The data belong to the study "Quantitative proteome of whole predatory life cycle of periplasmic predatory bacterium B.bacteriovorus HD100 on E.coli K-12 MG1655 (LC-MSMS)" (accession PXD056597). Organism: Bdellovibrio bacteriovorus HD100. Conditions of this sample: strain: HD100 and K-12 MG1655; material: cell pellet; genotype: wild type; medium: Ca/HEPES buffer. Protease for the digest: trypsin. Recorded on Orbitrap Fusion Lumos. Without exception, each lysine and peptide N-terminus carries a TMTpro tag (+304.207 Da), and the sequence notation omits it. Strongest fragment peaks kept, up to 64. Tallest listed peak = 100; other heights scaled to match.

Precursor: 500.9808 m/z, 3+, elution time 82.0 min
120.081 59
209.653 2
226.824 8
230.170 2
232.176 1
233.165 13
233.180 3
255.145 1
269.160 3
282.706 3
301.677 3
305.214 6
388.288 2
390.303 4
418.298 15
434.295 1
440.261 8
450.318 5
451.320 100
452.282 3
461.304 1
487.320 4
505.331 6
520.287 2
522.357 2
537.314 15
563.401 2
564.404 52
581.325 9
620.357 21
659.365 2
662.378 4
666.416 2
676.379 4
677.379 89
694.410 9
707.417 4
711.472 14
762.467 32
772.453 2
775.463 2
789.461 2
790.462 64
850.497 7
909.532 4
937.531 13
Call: LSDGLFLK
Confidence: 0.99
Chemical formula: C58[13C]14H119N11[15N]4O18; Theoretical neutral mass: 1499.9209 Da; Error: -0.2 ppm; Explained intensity: 81%; Protein: 3-isopropylmalate dehydrogenase (leuB, Q6MNJ0); Position in protein: 176-183; Observed mass: 1499.921 Da; Stretches of unproven order: none
Ion assignments: 120.08 imm(F); 282.71 y2^2+; 305.21 cleaved tag; 390.30 a1; 418.30 b1; 434.30 y1-17; 451.32 y1; 487.32 b2-18; 505.33 b2; 564.40 y2; 620.36 b3; 659.37 b4-18; 677.38 b4; 711.47 y3; 762.47 a5; 772.45 b5-18; 790.46 b5; 909.53 a6; 937.53 b6
Likely interfering peptide: FELVGIPPAPR/3 at m/z 500.64, with 440.26 y4; 537.31 y5; 581.33 b2; 694.41 b3; 707.42 y7; 850.50 b5